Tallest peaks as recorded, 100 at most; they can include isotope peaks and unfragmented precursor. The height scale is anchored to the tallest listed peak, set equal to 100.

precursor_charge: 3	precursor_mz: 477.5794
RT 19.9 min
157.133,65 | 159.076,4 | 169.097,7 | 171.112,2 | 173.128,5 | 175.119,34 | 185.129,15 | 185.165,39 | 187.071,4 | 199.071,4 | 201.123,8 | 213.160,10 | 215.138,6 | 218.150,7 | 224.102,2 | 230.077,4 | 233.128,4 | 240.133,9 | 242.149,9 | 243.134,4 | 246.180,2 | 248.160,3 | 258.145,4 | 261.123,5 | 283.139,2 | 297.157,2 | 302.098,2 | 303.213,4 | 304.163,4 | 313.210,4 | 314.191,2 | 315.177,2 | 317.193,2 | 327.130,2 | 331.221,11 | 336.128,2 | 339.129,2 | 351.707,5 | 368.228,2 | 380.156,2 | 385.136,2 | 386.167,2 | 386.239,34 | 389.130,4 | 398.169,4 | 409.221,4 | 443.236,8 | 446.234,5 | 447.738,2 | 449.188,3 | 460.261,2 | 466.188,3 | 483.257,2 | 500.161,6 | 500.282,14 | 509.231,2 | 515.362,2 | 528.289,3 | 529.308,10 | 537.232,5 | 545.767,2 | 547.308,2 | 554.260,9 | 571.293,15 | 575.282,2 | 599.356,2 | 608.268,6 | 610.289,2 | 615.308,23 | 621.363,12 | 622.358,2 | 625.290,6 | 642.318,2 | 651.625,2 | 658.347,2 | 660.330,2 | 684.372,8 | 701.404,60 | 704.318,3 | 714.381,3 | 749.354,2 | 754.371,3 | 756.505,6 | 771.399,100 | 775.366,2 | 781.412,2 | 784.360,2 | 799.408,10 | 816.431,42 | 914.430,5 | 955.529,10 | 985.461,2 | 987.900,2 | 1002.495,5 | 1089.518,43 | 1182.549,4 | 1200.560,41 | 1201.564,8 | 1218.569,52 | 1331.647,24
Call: VLESADDIQERR
Reliability: very strong
Modifications: none; Elemental formula: C58H99N19O23; Monoisotopic mass: 1429.7161 Da; Mass error: +0.2 ppm; Cleavages seen: 9 of 11; Order taken from the database: A5-D6, I8-Q9
Fragment annotation: 175.119 y1 +R, 331.221 y2 +R, 460.261 y3 +E, 701.404 y5 +IQ, 816.431 y6 +D, 1002.495 y8 +AD, 1089.518 y9 +S, 1218.569 y10 +E, 1331.647 y11 +L, 213.160 b2 +VL, 313.210 y2-H2O, 314.191 y2-NH3, 443.236 y3-NH3, 571.293 y4-NH3, 684.372 y5-NH3, 799.408 y6-NH3, 914.430 y7-NH3, 985.461 y8-NH3, 1200.560 y10-H2O, 185.165 a2, 159.076 internal-SA, 187.071 internal-AD, 215.138 internal-LE-CO, 242.149 internal-IQ, 243.134 internal-LE, 302.098 internal-ADD, 389.130 internal-SADD, 1201.564 y10-H2O 13C

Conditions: The study asks how the proteome of the anoxia-tolerant crucian carp responds to anoxia and reoxygenation. Brain, heart and liver from fish kept in normoxia, five days of anoxia, or five days of anoxia plus one day of reoxygenation (six fish per group) were analysed by label-free proteomics. Sample conditions: organism: Carassius carassius. Protein digestion was performed with trypsin. Spectrometer: Q Exactive.